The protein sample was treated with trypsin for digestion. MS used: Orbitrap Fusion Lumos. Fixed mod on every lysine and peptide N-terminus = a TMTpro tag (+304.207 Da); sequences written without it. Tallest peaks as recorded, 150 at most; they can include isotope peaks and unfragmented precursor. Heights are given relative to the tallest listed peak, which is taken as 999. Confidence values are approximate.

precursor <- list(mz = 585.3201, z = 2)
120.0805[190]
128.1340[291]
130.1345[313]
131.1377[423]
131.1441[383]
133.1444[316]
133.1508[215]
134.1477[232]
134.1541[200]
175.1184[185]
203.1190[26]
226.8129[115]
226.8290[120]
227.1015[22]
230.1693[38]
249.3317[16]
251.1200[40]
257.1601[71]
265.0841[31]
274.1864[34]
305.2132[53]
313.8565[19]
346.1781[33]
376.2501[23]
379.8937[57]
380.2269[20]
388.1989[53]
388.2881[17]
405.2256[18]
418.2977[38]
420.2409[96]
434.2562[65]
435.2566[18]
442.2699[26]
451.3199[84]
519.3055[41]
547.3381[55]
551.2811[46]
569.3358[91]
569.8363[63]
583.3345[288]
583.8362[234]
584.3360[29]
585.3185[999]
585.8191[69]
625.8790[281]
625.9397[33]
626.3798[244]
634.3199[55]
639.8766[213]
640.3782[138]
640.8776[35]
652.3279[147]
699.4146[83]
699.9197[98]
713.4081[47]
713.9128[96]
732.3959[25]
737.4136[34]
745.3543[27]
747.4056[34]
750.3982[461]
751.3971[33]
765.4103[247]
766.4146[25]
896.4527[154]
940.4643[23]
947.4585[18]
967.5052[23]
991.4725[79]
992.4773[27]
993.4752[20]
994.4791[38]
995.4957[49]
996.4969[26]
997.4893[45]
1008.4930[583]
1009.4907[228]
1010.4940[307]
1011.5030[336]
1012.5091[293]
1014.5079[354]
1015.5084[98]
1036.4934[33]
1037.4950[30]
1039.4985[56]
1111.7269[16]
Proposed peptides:
1. DMTLMVR: secure, 99%
PTMs: only the fixed ones
Chemical formula: C43[13C]7H89N11[15N]2O14S2
Monoisotopic mass: 1168.6269 Da
Precursor error: -1.1 ppm
Interpreted peaks: 128.1340 -> reporter ion; 130.1345 -> reporter ion; 131.1377 -> reporter ion; 131.1441 -> reporter ion; 133.1444 -> reporter ion; 133.1508 -> reporter ion; 134.1477 -> reporter ion; 134.1541 -> reporter ion; 175.1184 -> y1; 257.1601 -> y2-NH3; 274.1864 -> y2; 305.2132 -> tag ion; 346.1781 -> int. MTL; 388.1989 -> y3-NH3; 405.2256 -> y3; 420.2409 -> b1; 551.2811 -> b2; 585.3185 -> precursor^2; 585.8191 -> precursor^2+i; 634.3199 -> b3-H2O; 652.3279 -> b3; 737.4136 -> a4; 747.4056 -> b4-H2O; 750.3982 -> y6; 751.3971 -> y6+i; 765.4103 -> b4; 766.4146 -> b4+i; 896.4527 -> b5